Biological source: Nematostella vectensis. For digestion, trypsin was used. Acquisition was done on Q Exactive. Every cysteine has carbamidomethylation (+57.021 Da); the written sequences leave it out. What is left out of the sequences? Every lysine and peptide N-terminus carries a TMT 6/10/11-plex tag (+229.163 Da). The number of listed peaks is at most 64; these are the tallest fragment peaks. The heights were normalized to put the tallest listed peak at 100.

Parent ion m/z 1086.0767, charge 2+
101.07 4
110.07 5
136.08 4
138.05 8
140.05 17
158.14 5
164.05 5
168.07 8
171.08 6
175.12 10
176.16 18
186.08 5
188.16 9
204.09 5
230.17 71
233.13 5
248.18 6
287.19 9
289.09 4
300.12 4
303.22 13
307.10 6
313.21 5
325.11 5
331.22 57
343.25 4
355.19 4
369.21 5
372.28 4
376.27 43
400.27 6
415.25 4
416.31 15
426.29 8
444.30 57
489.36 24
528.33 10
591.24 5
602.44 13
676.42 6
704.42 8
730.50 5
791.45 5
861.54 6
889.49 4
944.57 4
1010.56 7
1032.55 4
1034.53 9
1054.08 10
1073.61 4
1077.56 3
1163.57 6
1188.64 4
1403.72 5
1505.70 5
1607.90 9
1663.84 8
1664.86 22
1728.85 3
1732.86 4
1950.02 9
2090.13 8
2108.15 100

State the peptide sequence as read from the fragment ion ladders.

The precursor sits at m/z 1086.0767 with charge 2+, so the neutral mass is 2170.139 Da.

y series | from C-terminus | start H2O + H+ (19.018):
y1 376.27: +357.25 = K(+229.16)
y2 489.36: +113.09 = L/I
y3 602.44: +113.08 = L/I
y4 730.50: +128.06 = Q
y5 861.54: +131.04 = M
MH+ exceeds the last y ion by 1309.61, corresponding to an open gap

b ions, from the N-terminus, starting at a proton (1.007):
b1 331.22: +330.21 = T with the terminal +229.16
b2 444.30: +113.08 = L/I
b4 704.42: +260.12 = a gap, perhaps L/I + M(+15.99), or P + Y
b5 791.45: +87.03 = S
b7 1034.53: +243.08 = a gap, perhaps D + Q, or E + N
b8 1163.57: +129.04 = E

From b 1163.57, y 861.54 and the neutral mass: 147.04 = M(+15.99)

Together the steps give TL<gap 260.12>S<gap 243.08>EM[Oxidation]MQLLK, with each open stretch written as its mass. L = Leu or Ile.

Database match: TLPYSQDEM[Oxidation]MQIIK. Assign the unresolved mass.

- PY: calculated 260.116, observed 260.12
- QD: calculated 243.086, observed 243.08
Peptide mass: 2170.142 Da (calculated).

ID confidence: confident, 98%
Peak identities: 101.07 Q immonium; 136.08 Y immonium; 230.17 cleaved tag; 303.22 a_1; 331.22 b_1; 376.27 y_1; 416.31 a_2; 426.29 b_2-18; 444.30 b_2; 489.36 y_2; 591.24 internal PYSQD; 602.44 y_3; 676.42 a_4; 704.42 b_4; 730.50 y_4; 791.45 b_5; 861.54 y_5; 944.57 y_6-64; 1034.53 b_7; 1054.08 prec-64^2; 1073.61 y_7-64; 1077.56 prec-17^2; 1163.57 b_8; 1188.64 y_8-64; 1663.84 y_12-64